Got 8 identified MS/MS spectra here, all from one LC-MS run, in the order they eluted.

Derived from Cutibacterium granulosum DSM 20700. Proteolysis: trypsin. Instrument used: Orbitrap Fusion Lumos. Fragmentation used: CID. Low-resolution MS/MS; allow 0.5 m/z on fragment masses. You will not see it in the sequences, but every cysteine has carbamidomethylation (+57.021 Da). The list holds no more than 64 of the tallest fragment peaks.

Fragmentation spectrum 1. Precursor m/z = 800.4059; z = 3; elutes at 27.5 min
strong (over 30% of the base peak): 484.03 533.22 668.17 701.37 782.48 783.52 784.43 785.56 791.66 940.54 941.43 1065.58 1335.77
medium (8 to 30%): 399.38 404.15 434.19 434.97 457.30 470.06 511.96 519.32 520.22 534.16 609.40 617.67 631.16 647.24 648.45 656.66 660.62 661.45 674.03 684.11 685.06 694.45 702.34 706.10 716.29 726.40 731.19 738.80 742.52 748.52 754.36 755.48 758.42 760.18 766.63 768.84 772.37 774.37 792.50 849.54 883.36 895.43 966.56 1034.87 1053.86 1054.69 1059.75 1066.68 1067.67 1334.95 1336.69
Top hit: RHYEDGHAVPALLGVHQDATGR (firm, 99%)
Fragment assignments:
- y4, 404.15
- b3, 457.30
- b8^2, 484.03
- y5, 519.32
- b9^2, 533.22
- b11^2, 617.67
- y13^2, 668.17
- b12^2, 674.03
- b5, 701.37
- b5+i, 702.34
- b6, 758.42
- y7, 784.43
- b7, 895.43
- y9, 940.54
- b17^2, 941.43
- b8, 966.56
- y20^2, 1053.86
- b9, 1065.58
- b9+i, 1066.68

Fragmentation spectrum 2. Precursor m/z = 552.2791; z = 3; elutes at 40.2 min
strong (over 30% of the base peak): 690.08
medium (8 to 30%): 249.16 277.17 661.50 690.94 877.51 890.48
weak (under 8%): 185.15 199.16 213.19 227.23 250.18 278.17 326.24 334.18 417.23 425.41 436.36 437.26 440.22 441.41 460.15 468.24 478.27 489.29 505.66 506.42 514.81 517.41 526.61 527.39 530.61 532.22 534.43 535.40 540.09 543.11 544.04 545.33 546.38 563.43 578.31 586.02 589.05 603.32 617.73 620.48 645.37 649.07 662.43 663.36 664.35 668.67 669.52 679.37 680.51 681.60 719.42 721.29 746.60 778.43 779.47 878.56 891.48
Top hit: YLGPVDGHNVADLER (firm, 99%)
Fragment assignments:
- a2, 249.16
- b2, 277.17
- b3, 334.18
- y4, 532.22
- y5, 603.32
- y12^2, 661.50
- y13^2, 690.08
- y14^2, 746.60

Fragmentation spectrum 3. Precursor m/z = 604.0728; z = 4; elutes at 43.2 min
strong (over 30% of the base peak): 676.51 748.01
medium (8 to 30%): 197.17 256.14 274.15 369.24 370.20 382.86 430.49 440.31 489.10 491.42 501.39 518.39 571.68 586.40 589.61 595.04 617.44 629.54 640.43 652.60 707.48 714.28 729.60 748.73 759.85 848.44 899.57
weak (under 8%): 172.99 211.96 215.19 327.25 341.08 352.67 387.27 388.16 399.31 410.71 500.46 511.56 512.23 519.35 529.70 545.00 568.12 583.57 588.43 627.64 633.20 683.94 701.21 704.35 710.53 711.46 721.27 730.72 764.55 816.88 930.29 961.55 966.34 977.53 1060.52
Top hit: TATIAAESGLHARPAAMFVQAATK (firm, 99%)
Fragment assignments:
- b3-H2O, 256.14
- b3, 274.15
- b4-H2O, 369.24
- y7^2, 382.86
- b4, 387.27
- b5-H2O, 440.31
- y5, 518.39
- y17^3, 586.40
- y6, 617.44
- b13^2 or b7-H2O, 640.43
- y20^3, 676.51
- y21^3, 714.28
- y22^3, 748.01
- b16^2, 759.85
- y7, 764.55

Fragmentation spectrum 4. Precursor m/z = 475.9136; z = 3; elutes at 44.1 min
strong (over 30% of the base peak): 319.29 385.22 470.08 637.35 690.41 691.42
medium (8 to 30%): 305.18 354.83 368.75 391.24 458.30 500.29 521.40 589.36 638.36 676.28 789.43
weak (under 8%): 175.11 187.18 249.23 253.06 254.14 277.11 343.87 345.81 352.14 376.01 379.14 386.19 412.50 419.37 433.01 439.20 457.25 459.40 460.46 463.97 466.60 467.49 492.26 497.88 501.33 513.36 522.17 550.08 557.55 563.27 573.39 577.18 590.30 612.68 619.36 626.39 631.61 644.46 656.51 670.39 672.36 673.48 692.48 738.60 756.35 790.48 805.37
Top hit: RLDDHVTDWLR (firm, 99%)
Fragment assignments:
- y1, 175.11
- b5^2, 319.29
- y5^2, 345.81
- b6^2, 368.75
- b3, 385.22
- b3+i, 386.19
- y3-NH3, 457.25
- prec-H2O^3, 470.08
- b4, 500.29
- b4+i, 501.33
- y8^2, 521.40
- y4, 589.36
- y4+i, 590.30
- b5-H2O, 619.36
- b5, 637.35
- b5+i, 638.36
- y5, 690.41
- y5+i, 691.42
- y6, 789.43
- y6+i, 790.48

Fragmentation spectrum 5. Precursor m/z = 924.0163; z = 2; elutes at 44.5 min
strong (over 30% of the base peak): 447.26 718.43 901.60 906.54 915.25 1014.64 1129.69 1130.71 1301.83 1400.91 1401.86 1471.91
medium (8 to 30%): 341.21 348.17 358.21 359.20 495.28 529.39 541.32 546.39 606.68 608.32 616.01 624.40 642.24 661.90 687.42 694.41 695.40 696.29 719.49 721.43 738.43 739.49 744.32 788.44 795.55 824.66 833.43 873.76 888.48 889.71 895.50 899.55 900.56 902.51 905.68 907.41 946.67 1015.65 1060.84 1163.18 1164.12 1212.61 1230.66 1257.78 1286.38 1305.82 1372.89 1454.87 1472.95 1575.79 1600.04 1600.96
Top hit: RTLSAGTTLLDTAVAQTK (firm, 99%)
Fragment assignments:
- y4, 447.26
- b5, 529.39
- y5, 546.39
- b12^2, 616.01
- b7, 687.42
- y14^2, 695.40
- y7, 718.43
- y7+i, 719.49
- b8, 788.44
- y16^2, 795.55
- y8, 833.43
- b9, 901.60
- b9+i, 902.51
- prec-H2O^2, 915.25
- y9, 946.67
- b10, 1014.64
- b10+i, 1015.65
- b11, 1129.69
- b11+i, 1130.71
- b12, 1230.66
- b13, 1301.83
- a14 or y14-NH3, 1372.89
- b14, 1400.91
- b14+i, 1401.86
- b15-NH3, 1454.87
- b15, 1471.91
- b15+i, 1472.95
- b16, 1600.04
- b16+i, 1600.96

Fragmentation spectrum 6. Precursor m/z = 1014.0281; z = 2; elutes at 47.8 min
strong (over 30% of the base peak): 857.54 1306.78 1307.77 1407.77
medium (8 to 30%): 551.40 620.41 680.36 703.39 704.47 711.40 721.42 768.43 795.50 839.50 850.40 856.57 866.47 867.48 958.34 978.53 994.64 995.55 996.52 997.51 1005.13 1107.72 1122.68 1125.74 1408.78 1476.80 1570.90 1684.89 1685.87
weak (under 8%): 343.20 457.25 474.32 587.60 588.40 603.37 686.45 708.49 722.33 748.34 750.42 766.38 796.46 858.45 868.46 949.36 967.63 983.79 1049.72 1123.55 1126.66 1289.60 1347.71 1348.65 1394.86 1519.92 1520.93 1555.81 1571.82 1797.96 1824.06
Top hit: TKINYTPSGSGAGIESFIGK (firm, 99%)
Fragment assignments:
- b3, 343.20
- b4, 457.25
- y5, 551.40
- b5-NH3, 603.37
- b5, 620.41
- y6, 680.36
- b6-H2O, 703.39
- b6, 721.42
- b6+i, 722.33
- y8, 850.40
- y10, 978.53
- prec-H2O^2, 1005.13
- b10, 1049.72
- y12, 1122.68
- y12+i, 1123.55
- y14, 1306.78
- y14+i, 1307.77
- b14, 1347.71
- b14+i, 1348.65
- y15, 1407.77
- y15+i, 1408.78
- b15, 1476.80
- y16, 1570.90
- y16+i, 1571.82
- y17, 1684.89
- y17+i, 1685.87
- y18, 1797.96
- b18, 1824.06

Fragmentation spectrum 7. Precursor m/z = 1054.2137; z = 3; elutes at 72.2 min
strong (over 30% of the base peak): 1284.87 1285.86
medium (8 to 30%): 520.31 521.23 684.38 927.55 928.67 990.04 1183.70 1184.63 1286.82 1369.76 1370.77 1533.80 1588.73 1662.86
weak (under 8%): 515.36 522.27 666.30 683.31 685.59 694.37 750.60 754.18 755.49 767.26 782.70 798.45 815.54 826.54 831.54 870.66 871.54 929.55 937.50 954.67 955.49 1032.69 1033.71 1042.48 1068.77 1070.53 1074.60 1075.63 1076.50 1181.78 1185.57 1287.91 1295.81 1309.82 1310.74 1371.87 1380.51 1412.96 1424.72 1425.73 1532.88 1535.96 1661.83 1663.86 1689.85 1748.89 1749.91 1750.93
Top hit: VAEGPSREELDWYESKPLFGWSVLIPR (firm, 99%)
Fragment assignments:
- y6, 684.38
- y13^2, 750.60
- b8, 826.54
- b14^2, 831.54
- y7, 870.66
- y7+i, 871.54
- y8 or a9, 927.55
- b9-H2O, 937.50
- b9, 955.49
- b10, 1068.77
- y9, 1074.60
- y9+i, 1075.63
- b11, 1183.70
- b11+i, 1184.63
- y11, 1284.87
- y21^2, 1310.74
- b12, 1369.76
- y12, 1412.96
- b13, 1532.88
- b13+i, 1533.80
- b14, 1661.83
- b15, 1748.89
- b15+i, 1749.91

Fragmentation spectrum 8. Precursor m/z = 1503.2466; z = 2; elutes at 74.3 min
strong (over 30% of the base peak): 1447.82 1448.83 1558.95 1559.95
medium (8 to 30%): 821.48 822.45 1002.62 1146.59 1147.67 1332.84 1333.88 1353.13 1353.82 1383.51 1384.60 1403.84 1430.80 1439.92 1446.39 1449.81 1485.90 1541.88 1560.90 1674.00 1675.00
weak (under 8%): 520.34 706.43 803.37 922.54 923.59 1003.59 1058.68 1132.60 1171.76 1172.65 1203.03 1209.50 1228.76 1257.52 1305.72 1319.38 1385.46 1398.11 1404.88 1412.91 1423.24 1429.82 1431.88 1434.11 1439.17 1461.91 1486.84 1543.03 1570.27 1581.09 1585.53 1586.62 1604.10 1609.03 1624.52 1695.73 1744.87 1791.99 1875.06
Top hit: DADTRFDTPITVDPQMTVGQAMNLLQK (good, 90%)
Fragment assignments:
- b6, 706.43
- b7-H2O, 803.37
- b7, 821.48
- b7+i, 822.45
- b8, 922.54
- b8+i, 923.59
- y9, 1002.62
- y9+i, 1003.59
- b10, 1132.60
- b12, 1332.84
- y12, 1333.88
- y24^2, 1353.13
- b13-H2O, 1429.82
- b13-NH3, 1430.80
- b13-NH3+i, 1431.88
- b13, 1447.82
- b13+i, 1448.83
- y13, 1461.91
- y14-NH3, 1541.88
- y14-NH3+i, 1543.03
- y14, 1558.95
- y14+i, 1559.95
- y15, 1674.00
- y15+i, 1675.00